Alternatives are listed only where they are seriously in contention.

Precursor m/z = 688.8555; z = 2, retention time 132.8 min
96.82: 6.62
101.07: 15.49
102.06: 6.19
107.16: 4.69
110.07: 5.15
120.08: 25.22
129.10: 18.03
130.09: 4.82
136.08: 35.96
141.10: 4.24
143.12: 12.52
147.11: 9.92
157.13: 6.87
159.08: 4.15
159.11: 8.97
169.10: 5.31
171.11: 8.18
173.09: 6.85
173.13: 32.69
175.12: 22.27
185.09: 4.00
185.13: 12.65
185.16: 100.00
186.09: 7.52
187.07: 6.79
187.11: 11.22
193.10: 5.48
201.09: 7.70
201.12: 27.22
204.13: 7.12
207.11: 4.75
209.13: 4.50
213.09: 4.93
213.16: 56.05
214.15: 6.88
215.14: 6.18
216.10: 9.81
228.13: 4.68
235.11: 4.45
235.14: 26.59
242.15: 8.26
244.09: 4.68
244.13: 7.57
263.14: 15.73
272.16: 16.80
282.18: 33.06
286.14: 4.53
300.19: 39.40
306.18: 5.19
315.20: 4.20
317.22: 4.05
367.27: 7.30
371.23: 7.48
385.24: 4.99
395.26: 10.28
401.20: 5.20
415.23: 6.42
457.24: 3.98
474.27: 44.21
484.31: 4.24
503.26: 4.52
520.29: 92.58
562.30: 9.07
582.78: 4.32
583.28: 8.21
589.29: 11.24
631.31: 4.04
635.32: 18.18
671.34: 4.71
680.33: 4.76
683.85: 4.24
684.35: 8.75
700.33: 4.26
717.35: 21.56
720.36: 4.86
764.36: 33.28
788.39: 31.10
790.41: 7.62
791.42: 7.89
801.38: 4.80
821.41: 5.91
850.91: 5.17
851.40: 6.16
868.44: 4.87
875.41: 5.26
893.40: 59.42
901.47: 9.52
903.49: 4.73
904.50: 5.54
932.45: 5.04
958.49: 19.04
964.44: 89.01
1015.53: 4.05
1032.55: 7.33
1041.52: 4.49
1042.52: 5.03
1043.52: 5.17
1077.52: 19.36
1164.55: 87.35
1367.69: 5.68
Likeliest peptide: LVSLAEEDPTFR
Match confidence: secure, 99%
Modified residues: none
Formula: C61H97N15O21
Error: -1.4 ppm
Matched intensity: 60%
Backbone bonds with an ion: 8 of 11
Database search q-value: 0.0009
Measured neutral mass: 1375.696 Da
Order not fixed by the main ion series: L1-V2, P9-F11
Fragment matches: 102.06 imm E, 120.08 imm F, 157.13 int LA-CO, 159.11 int VS-CO, 169.10 int VS-H2O, 173.09 int AE-CO, 173.13 int SL-CO, 175.12 y(1), 185.09 int DP-CO, 185.13 int LA, 185.16 a(2), 187.11 int VS, 201.09 int AE, 201.12 int SL, 213.09 int DP, 213.16 b(2), 272.16 int SLA, 282.18 b(3)-H2O, 300.19 b(3), 371.23 int VSLA, 395.26 b(4)-H2O, 401.20 int SLAE, 484.31 b(5), 503.26 y(4)-NH3, 520.29 y(4), 582.78 y(10)^2+, 635.32 y(5), 764.36 y(6), 893.40 y(7), 964.44 y(8), 1077.52 y(9), 1164.55 y(10)

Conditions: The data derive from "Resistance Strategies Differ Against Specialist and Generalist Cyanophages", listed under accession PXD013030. Recorded for this sample: organism: Synechococcus; treatment: cyanophage infection. Proteins were cut into peptides with trypsin. Measured on Q Exactive (HCD).